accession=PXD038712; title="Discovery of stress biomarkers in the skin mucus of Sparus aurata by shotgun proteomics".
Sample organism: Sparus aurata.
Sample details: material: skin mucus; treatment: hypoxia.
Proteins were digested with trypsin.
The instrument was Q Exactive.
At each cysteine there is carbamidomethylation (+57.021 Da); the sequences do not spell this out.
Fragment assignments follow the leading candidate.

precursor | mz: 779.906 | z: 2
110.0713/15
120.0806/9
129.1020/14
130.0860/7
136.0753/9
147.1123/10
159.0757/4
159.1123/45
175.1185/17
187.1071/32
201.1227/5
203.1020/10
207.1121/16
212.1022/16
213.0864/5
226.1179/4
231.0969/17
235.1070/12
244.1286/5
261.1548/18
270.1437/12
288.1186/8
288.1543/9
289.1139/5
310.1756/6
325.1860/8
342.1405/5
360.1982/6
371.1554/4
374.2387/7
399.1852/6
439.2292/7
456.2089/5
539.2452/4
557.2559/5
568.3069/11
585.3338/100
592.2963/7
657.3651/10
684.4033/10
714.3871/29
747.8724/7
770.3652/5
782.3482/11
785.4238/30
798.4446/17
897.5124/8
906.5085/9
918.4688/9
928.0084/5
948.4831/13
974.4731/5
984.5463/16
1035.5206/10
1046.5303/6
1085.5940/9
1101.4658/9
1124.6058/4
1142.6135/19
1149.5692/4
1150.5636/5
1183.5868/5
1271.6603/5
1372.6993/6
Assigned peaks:
- y(5), 585.3338
- a(2), 159.1123
- b(2), 187.1071
- y(11), 1142.6135
- y(2), 261.1548
- y(7), 798.4446
- internal TE, 231.0969
- internal PN, 212.1022
- y(9), 984.5463
- y(1)-H2O, 129.1020
- b(3)-H2O, 270.1437
- y(5)-NH3, 568.3069
- y(6), 684.4033
- y(1), 147.1123
- internal TE-CO, 203.1020
- b(3), 288.1543
- y(10), 1085.5940
- y(8), 897.5124
- internal PNI, 325.1860
- internal TEG, 288.1186
- internal PNIN, 439.2292
- y(3), 374.2387
- y(1)-NH3, 130.0860
- b(4)-H2O, 399.1852
- y(13), 1372.6993
- internal TE-H2O, 213.0864
- y(2)-NH3, 244.1286
- y(12), 1271.6603
- b(5)-H2O, 456.2089
- internal VT, 201.1227
- b(6)-H2O, 557.2559
- b(10), 974.4731
- y(11)-H2O, 1124.6058
- internal GT, 159.0757
Peptide: SVTEGTSVNVPNINK, probability 99%
Modified residues: none | Formula: C65H111N19O25 | Intensity explained: 62% | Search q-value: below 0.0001 | Protein: MHC class II alpha antigen (Spau-DAA, Q4U1C5) | Location: 151-165 | Precursor neutral mass: 1557.797 Da
Probable second peptide in the scan: SFSSNSYAGPSINAR, 2+, precursor 779.37. Ions: y(1) 175.1185, b(2) 235.1070, y(3) 360.1982, y(6) 657.3651, y(7) 714.3871, y(8) 785.4238, y(9) 948.4831, y(10) 1035.5206